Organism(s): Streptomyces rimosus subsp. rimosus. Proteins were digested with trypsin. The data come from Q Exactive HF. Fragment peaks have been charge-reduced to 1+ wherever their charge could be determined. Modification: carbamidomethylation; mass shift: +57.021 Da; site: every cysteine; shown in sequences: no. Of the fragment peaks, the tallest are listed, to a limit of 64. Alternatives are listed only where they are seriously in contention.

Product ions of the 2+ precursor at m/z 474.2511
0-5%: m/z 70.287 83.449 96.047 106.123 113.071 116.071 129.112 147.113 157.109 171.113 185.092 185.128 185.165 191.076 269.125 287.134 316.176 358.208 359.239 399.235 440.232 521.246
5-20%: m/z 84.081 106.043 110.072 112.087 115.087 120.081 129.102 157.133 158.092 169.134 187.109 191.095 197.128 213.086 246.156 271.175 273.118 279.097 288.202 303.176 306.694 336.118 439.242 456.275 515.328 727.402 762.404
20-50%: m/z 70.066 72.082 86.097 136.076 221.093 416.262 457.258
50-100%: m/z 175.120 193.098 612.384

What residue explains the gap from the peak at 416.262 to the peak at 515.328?
Difference 99.066, in line with valine (V) (residue mass 99.068).

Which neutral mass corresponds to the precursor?
946.488 Da; that is (m/z − 1.00728) times 2.

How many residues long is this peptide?
Its length is 9 residues.

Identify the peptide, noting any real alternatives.
GYDPVLGAR 0.99

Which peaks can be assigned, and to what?
immonium P 70.066; immonium V 72.082; immonium L/I 86.097; immonium R-NH3 112.087; immonium R 129.112; immonium Y 136.076; y(1)-H2O 157.109; y(1)-NH3 158.092; PV-CO internal 169.134; LG internal 171.113; y(1) 175.120; DP-CO internal 185.092; a(2) 193.098; PV internal 197.128; DP internal 213.086; b(2) 221.093; y(2) 246.156; YD internal 279.097; y(3) 303.176; y(6)^2 306.694; b(3) 336.118; y(4)-NH3 399.235; y(4) 416.262; y(5) 515.328; y(6) 612.384; y(7) 727.402

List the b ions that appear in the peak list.
b2 and b3.